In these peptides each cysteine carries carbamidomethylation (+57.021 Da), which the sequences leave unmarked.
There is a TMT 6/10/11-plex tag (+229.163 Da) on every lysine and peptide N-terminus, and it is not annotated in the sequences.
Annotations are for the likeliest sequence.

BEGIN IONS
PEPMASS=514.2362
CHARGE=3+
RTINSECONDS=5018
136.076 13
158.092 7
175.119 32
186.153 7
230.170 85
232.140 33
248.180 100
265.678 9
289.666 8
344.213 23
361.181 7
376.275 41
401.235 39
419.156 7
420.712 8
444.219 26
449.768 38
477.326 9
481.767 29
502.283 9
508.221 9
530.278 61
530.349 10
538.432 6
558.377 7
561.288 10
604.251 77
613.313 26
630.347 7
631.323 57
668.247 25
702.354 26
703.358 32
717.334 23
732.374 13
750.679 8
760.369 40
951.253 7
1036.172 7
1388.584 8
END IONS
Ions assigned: 158.09 = y1-NH3, 175.12 = y1, 230.17 = tag ion, 232.14 = y2, 344.21 = b1, 361.18 = y3, 401.24 = b2, 444.22 = y4-CH4SO, 502.28 = a3, 508.22 = y4, 530.28 = b3, 604.25 = y5-CH4SO, 613.31 = b4-H2O, 631.32 = b4, 668.25 = y5, 717.33 = y6-CH4SO, 732.37 = a5, 760.37 = b5
Proposed sequence: NGETELCM[+15.9949]EGR
Probability: 0.99
PTMs: oxidation on M8 | Molecular formula: C57[13C]4H102N17[15N]O24S2 | Monoisotopic mass: 1539.6860 Da | Mass error: +0.5 ppm | Observed mass: 1539.687 Da | Order not fixed by the main ion series: none

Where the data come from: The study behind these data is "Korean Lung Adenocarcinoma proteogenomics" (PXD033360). This one is from Homo sapiens. Sample conditions: material: lung tissue; clinical group: never-smoker lung adenocarcinoma without EGFR or ALK alteration; extract: tryptic peptides, high-pH reversed-phase fraction, global proteome; fraction: 4. Protease for the digest: trypsin. Acquired on Q Exactive with HCD.